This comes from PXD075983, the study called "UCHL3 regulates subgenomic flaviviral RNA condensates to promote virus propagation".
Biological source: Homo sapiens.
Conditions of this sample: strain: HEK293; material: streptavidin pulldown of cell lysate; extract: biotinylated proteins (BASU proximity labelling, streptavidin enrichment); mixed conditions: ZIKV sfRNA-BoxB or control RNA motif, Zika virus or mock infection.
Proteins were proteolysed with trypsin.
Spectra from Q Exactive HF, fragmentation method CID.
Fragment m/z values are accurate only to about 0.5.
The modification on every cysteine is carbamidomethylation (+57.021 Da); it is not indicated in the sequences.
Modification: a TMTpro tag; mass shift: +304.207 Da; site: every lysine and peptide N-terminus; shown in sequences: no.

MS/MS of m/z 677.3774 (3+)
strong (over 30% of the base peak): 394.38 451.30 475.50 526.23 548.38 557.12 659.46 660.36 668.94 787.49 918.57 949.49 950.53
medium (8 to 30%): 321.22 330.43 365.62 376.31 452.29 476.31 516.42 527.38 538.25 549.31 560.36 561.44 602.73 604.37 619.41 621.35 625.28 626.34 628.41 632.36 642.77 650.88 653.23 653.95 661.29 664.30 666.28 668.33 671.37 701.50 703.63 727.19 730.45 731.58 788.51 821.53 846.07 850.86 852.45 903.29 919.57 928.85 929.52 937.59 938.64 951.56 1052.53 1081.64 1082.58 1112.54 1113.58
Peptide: AALVAGMYPNLVHVDR [99%]
Modifications: only the fixed ones; Elemental formula: C85[13C]7H149N23[15N]2O24S; Precursor error: +0.0 ppm; Backbone bonds with an ion: 11 of 15; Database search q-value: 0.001; Protein: 3'-5' RNA helicase YTHDC2 (YTHDC2, Q9H6S0); Taxon: Homo sapiens; Precursor neutral mass: 2029.110 Da
Assigned peaks: {"376.31": "b1", "394.38": "b6^2+", "475.50": "y8^2+", "526.23": "y4", "527.38": "y4 isotope", "557.12": "y9^2+", "560.36": "b3", "625.28": "y5", "650.88": "y11^2+", "659.46": "b4", "660.36": "b4 isotope", "671.37": "precursor-H2O^3+", "703.63": "b11^2+", "730.45": "b5", "731.58": "b5 isotope", "787.49": "b6", "788.51": "b6 isotope", "821.53": "b13^2+", "852.45": "y7", "918.57": "b7", "919.57": "b7 isotope", "949.49": "y8", "1081.64": "b8", "1082.58": "b8 isotope", "1112.54": "y9", "1113.58": "y9 isotope"}